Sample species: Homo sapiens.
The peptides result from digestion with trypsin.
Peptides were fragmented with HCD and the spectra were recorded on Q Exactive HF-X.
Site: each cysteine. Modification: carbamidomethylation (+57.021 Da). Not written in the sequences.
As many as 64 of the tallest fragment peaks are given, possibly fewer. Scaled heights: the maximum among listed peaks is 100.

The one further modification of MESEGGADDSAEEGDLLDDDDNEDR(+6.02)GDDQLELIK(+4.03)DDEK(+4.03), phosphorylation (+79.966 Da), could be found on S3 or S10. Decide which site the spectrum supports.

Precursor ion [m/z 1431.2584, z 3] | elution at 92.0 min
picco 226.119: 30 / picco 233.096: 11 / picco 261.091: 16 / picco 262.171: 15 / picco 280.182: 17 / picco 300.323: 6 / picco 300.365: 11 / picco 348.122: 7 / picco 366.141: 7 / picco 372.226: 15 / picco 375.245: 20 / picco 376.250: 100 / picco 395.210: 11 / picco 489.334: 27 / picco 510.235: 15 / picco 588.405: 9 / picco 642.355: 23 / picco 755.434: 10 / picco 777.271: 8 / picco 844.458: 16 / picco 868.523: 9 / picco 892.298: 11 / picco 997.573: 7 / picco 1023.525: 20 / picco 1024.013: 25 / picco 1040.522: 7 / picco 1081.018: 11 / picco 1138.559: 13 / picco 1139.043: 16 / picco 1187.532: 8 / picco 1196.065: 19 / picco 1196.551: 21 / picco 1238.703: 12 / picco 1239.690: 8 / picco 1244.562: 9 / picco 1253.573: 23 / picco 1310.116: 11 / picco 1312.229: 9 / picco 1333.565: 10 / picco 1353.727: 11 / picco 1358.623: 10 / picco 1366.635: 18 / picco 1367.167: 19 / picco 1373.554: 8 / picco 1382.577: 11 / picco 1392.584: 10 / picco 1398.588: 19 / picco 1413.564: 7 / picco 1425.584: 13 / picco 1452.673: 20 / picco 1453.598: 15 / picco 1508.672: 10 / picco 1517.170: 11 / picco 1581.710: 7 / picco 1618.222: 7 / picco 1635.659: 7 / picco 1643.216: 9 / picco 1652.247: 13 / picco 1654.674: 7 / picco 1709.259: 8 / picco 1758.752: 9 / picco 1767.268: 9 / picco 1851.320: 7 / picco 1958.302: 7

So it is S10: MESEGGADDS(+79.97)AEEGDLLDDDDNEDR(+6.02)GDDQLELIK(+4.03)DDEK(+4.03). The fragment evidence, b(3) at 348.122, b(8) at 777.271 and b(9) at 892.298, agrees with S10 but not with S3.

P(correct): 99%
Explained peaks: 233.10 -> a(2); 261.09 -> b(2); 262.17 -> y(2)-H2O; 280.18 -> y(2); 348.12 -> b(3); 395.21 -> y(3); 510.24 -> y(4); 642.36 -> y(5); 755.43 -> y(6); 777.27 -> b(8); 844.46 -> y(14) 2+; 868.52 -> y(7); 892.30 -> b(9); 997.57 -> y(8); 1023.53 -> y(17) 2+; 1081.02 -> y(18) 2+; 1138.56 -> y(19) 2+; 1187.53 -> y(20)-NH3 2+; 1196.07 -> y(20) 2+; 1238.70 -> y(10); 1244.56 -> y(21)-H2O 2+; 1253.57 -> y(21) 2+; 1310.12 -> y(22) 2+; 1353.73 -> y(11); 1366.64 -> y(23) 2+; 1398.59 -> p-H3PO4 3+; 1425.58 -> p-NH3 3+; 1452.67 -> y(25) 2+; 1508.67 -> y(26)-NH3 2+; 1517.17 -> y(26) 2+; 1581.71 -> y(27) 2+; 1709.26 -> y(30)-H3PO4 2+